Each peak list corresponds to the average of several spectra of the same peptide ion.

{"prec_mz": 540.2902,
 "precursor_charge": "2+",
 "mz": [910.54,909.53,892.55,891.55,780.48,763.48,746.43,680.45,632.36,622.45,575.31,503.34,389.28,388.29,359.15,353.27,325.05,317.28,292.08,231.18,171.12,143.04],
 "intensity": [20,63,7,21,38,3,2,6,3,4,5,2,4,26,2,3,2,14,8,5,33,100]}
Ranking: {"AVETYQAGLK": "90%"}
Formula: C48H78N12O16
Intensity explained: 87%
Order not fixed by the main ion series: A1-V2, T4-Q6, G8-K10
Ions assigned: 143.04 = a2 | 171.12 = b2 | 317.28 = y3 | 388.29 = y4 | 389.28 = y4 isotope | 746.43 = b7-NH3 | 780.48 = y7 | 891.55 = y8-H2O | 909.53 = y8 | 910.54 = y8 isotope

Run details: The sample material stems from Zea mays. Peptides were fragmented with HCD. Fragment masses are of low resolution, good to about 0.5 m/z.